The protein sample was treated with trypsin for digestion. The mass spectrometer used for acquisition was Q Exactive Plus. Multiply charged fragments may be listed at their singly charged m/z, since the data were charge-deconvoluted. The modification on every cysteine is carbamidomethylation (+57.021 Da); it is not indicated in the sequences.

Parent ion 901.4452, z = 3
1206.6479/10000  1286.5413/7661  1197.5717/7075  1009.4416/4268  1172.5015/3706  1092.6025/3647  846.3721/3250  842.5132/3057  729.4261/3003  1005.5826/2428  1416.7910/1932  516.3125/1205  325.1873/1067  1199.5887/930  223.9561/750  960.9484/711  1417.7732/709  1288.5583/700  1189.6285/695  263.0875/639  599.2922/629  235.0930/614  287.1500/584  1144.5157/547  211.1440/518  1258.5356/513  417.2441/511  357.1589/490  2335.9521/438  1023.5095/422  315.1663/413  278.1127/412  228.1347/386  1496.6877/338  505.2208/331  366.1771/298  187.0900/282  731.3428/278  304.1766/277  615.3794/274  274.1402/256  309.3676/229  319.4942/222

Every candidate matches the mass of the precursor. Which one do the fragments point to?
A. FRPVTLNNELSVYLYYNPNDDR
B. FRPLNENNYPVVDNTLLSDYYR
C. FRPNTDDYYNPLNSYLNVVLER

Result: C, FRPNTDDYYNPLNSYLNVVLER.

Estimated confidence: 99%
Fragment annotation: 417.24 [y3] | 516.31 [y4] | 615.38 [y5] | 729.43 [y6] | 842.51 [y7] | 1005.58 [y8] | 1092.60 [y9] | 1206.65 [y10] | 1416.79 [y12] | 304.18 [b2] | 731.34 [b6] | 366.18 [b6^2] | 846.37 [b7] | 1009.44 [b8] | 505.22 [b8^2] | 1172.50 [b9] | 1286.54 [b10] | 1496.69 [b12] | 1189.63 [y10-17] | 287.15 [b2-17] | 599.29 [b5-17] | 211.14 [PL internal] | 228.13 [LN internal] | 278.11 [YN internal] | 315.17 [LNS internal] | 325.19 [NPL internal]